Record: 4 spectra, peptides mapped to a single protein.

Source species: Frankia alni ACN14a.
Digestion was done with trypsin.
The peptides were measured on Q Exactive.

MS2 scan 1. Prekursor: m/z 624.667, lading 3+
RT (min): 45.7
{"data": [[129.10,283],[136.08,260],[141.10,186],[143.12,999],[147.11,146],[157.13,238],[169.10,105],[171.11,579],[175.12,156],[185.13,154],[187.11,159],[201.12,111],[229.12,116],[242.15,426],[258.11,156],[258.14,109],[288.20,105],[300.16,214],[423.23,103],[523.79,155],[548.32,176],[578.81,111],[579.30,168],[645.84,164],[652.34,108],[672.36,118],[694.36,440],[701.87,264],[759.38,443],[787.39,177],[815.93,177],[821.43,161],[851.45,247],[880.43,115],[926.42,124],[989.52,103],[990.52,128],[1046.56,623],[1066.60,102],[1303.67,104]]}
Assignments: [(129.10, "y1-H2O"), (141.10, "int PA-CO"), (143.12, "a2"), (147.11, "y1"), (157.13, "int IA-CO"), (169.10, "int PA"), (171.11, "b2"), (185.13, "int IA"), (201.12, "int LD-CO"), (229.12, "int LD"), (242.15, "b3"), (258.11, "int EQ"), (258.14, "y2-H2O"), (300.16, "int ALD"), (423.23, "y3"), (523.79, "y9^2+"), (578.81, "y10-H2O^2+"), (579.30, "y10-NH3^2+"), (652.34, "y11^2+"), (701.87, "y12^2+"), (759.38, "y13^2+"), (815.93, "y14^2+"), (851.45, "y15^2+"), (1046.56, "y9"), (1303.67, "y11")]
Likeliest peptide: GIALDVEQPAGREIFEK
Confidence in the match: 0.99

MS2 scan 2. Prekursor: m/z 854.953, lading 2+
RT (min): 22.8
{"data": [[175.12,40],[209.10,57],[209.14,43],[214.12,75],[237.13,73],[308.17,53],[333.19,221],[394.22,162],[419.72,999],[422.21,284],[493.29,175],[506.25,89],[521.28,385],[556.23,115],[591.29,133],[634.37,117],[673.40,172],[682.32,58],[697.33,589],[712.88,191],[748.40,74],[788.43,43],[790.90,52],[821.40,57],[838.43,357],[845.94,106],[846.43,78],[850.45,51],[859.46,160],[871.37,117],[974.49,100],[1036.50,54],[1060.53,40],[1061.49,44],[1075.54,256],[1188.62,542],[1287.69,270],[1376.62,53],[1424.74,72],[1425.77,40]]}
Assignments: [(209.10, "int AH"), (209.14, "int HV-CO"), (214.12, "b3"), (237.13, "int HV"), (308.17, "int VAH"), (394.22, "a5"), (422.21, "b5"), (493.29, "a6"), (521.28, "b6"), (634.37, "b7"), (673.40, "y6"), (712.88, "y13^2+"), (748.40, "y14^2+"), (788.43, "y7"), (845.94, "precursor-H2O^2+"), (850.45, "b9"), (859.46, "y8"), (974.49, "y9"), (1036.50, "b11"), (1075.54, "y10"), (1188.62, "y11"), (1287.69, "y12"), (1424.74, "y13")]
Likeliest peptide: GGVAHVLTDADATRPTK
Confidence in the match: 0.99

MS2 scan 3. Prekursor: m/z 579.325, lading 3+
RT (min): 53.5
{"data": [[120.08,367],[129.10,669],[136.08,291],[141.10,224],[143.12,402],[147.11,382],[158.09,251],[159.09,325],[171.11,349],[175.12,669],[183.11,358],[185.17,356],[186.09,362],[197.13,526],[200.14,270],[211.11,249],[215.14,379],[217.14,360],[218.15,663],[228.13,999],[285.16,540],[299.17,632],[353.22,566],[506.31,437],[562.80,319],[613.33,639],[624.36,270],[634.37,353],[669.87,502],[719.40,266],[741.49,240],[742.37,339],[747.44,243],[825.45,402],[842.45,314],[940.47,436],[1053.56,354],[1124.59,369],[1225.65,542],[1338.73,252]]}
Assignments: [(129.10, "y1-H2O"), (143.12, "int AV-CO"), (147.11, "y1"), (158.09, "int NA-CO"), (171.11, "int AV"), (186.09, "int NA"), (197.13, "int IT-H2O"), (200.14, "a2"), (211.11, "b2-NH3"), (215.14, "int IT"), (218.15, "y2"), (228.13, "b2"), (285.16, "int NAV"), (299.17, "b3"), (562.80, "y10^2+"), (613.33, "y11^2+"), (669.87, "y12^2+"), (719.40, "y13^2+"), (825.45, "y7"), (940.47, "y8"), (1053.56, "y9"), (1124.59, "y10"), (1225.65, "y11"), (1338.73, "y12")]
Likeliest peptide: INAVITALDHVELEAK
Confidence in the match: 0.99

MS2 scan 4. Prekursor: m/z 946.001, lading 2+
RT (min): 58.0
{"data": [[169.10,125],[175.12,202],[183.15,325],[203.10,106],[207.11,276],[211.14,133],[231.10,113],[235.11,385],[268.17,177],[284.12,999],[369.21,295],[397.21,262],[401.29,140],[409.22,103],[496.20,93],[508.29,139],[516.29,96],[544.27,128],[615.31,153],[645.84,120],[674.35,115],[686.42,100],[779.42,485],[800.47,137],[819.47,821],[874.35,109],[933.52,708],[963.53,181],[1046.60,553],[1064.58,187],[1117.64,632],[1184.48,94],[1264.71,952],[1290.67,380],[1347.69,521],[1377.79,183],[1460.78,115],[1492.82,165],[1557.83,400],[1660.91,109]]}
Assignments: [(169.10, "int PA"), (175.12, "y1"), (203.10, "a2"), (231.10, "b2"), (284.12, "int PAD"), (397.21, "int PADI"), (409.22, "y3"), (496.20, "b5-H2O"), (544.27, "int PADIF"), (615.31, "int PADIFA"), (819.47, "y7"), (933.52, "y8"), (1046.60, "y9"), (1117.64, "y10"), (1264.71, "y11"), (1377.79, "y12"), (1492.82, "y13"), (1660.91, "y15")]
Likeliest peptide: TEPADIFALNPTIVYAR
Confidence in the match: 0.99
Apparently also in the isolation window: SFVPLGPETYNGLDILR/2 at m/z 946.00, with b2 235.11, y3 401.29, y6 686.42, y7 800.47, y8 963.53, y9 1064.58, y11 1290.67, y12 1347.69, y13 1460.78, y14 1557.83

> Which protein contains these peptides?
Formyl-CoA transferase (FRAAL0382, Q0RTP0).

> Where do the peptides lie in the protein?
GIALDVEQPAGREIFEK (87-103), TEPADIFALNPTIVYAR (125-141), GGVAHVLTDADATRPTK (166-182), INAVITALDHVELEAK (309-324).

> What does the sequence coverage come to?
67/415 residues (16%).